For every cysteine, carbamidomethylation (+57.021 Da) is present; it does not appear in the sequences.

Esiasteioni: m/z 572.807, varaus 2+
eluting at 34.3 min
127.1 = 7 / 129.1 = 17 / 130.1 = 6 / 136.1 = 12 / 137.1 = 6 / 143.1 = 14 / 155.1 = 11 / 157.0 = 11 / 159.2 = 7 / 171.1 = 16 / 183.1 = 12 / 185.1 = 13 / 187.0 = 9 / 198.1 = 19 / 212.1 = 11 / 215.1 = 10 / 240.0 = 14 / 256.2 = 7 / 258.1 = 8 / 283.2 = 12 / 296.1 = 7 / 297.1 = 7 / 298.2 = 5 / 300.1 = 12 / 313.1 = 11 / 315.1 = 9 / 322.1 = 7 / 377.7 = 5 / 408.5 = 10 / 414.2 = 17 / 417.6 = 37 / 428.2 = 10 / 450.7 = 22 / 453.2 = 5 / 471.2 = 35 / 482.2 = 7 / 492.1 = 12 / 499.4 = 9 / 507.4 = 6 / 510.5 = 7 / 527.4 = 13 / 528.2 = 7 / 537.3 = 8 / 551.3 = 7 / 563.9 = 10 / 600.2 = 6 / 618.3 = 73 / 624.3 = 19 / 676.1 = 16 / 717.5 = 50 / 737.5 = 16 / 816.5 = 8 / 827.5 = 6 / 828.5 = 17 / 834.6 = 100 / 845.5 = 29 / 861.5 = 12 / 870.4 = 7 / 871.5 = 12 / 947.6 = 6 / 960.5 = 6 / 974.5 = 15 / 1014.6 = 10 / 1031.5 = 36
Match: LGEQVFGTTGK(+8.01)
Certainty: firm
PTMs: a heavy SILAC label on K11
Molecular formula: C44[13C]6H81N11[15N]2O17
Calculated monoisotopic mass: 1143.6015 Da
Matched intensity: 41%
Measured neutral mass: 1143.599 Da
Assignments:
155.1	y1
212.1	y2
313.1	y3
414.2	y4
471.2	y5
618.3	y6
717.5	y7
845.5	y8
974.5	y9
1031.5	y10
171.1	b2
300.1	b3
428.2	b4
527.4	b5
296.1	y3-17
453.2	y5-18
827.5	y8-18
507.4	y10-18^2+
143.1	a2
563.9	precursor-18^2+

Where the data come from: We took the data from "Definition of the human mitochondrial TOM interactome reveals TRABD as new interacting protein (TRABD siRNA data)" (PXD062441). The specimen is from Homo sapiens. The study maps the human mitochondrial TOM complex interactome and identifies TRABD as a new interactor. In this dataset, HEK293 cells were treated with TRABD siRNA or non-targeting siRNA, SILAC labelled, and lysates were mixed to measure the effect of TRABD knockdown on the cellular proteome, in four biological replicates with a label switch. Experimental condition: strain: HEK293 Flp-In T-REx; material: whole cell lysate; medium: SILAC DMEM high glucose with 10% dialyzed FBS; time: 72 h after siRNA transfection; silac mix: TRABD siRNA versus non-targeting siRNA. Proteins were cut into peptides with trypsin. Note that the data were acquired on Orbitrap Ascend with HCD fragmentation. Fragment masses are of low resolution, good to about 0.5 m/z.